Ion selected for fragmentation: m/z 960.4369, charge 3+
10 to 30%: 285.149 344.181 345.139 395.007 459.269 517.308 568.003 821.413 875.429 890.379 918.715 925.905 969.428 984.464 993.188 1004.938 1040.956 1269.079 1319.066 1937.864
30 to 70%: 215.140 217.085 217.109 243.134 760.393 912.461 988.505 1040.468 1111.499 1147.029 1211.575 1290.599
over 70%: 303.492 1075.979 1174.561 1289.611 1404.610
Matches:
  IETNEAAAAASANNFDDGELDQDRVDK: 0.99
Modified residues: none
Molecular formula: C117H183N35O50
Calculated monoisotopic mass: 2878.2853 Da
Error: +1.2 ppm
Intensity explained: 66%
Backbone bonds with an ion: 17 of 26
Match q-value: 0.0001
Protein match: E1 ubiquitin-activating enzyme (Uba1, Q8T0L3)
Taxon: Drosophila melanogaster
Peak labels:
215.140 a2
243.134 b2
344.181 b3
345.139 int ETN
517.308 y4
760.393 y6
875.429 y7
890.379 y15++
925.905 y16++
969.428 y17++
988.505 y8
1004.938 y18++
1040.468 y19++
1075.979 y20++
1111.499 y21++
1147.029 y22++
1174.561 y10
1289.611 y11
1319.066 y25++
1404.610 y12
1937.864 y17

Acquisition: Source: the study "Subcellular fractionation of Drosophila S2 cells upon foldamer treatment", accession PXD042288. The biological source of the sample is Drosophila melanogaster. Cells were separated with a subcellular protein fractionation kit with an adapted MNase step, then digested by iST with SP3. Peptides were run on nanoLC C18 with a 50-min gradient and DDA on a Q Exactive HF or Orbitrap Exploris 480. Conditions of this sample: material: cultured cells; medium: Schneider's Drosophila medium; time: 48 h. Cleaved with trypsin. The peptide ions were fragmented by HCD; the mass spectrometer was Q Exactive HF.